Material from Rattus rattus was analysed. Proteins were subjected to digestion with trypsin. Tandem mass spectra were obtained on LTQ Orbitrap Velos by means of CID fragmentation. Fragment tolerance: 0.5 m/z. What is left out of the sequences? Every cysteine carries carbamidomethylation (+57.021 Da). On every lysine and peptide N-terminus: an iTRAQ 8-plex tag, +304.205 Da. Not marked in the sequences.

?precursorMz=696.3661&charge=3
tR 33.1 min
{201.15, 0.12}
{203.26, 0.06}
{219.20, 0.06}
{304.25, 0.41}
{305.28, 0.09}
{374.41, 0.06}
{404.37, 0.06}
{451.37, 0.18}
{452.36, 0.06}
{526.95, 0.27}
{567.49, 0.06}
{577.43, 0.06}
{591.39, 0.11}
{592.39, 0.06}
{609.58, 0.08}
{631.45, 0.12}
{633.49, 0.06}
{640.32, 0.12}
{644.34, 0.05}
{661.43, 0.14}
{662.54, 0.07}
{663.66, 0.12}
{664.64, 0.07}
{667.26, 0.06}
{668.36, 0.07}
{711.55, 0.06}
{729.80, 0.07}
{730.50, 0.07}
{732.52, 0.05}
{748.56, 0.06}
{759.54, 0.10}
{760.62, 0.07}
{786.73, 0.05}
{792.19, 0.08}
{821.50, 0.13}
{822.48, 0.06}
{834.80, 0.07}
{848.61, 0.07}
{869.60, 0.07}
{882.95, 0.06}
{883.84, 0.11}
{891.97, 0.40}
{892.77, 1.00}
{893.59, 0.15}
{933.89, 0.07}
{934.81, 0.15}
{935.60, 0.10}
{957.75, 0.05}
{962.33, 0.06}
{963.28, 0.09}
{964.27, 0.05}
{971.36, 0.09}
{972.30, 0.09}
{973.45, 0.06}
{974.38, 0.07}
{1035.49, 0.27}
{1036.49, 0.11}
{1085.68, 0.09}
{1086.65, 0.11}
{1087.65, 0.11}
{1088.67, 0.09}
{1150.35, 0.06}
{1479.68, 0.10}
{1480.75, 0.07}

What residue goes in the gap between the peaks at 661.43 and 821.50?
Gap: 160.07 | Match: cysteine (C) with carbamidomethylation | Residue mass: 160.03

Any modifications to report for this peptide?
The answer is no.

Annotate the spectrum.
  304.25 y2 +ER
  661.43 y5 +NQD
  821.50 y6 +C
  1035.49 y8 +TI
  792.19 y10++ +KD
  848.61 y11++ +I
  526.95 b4++
  577.43 b5++ +T
  892.77 b10++
  644.34 y5-NH3
  883.84 b10-H2O++
  662.54 y5 13C
  822.48 y6 13C
  1036.49 y8 13C

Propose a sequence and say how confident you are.
SIKDTICNQDER, secure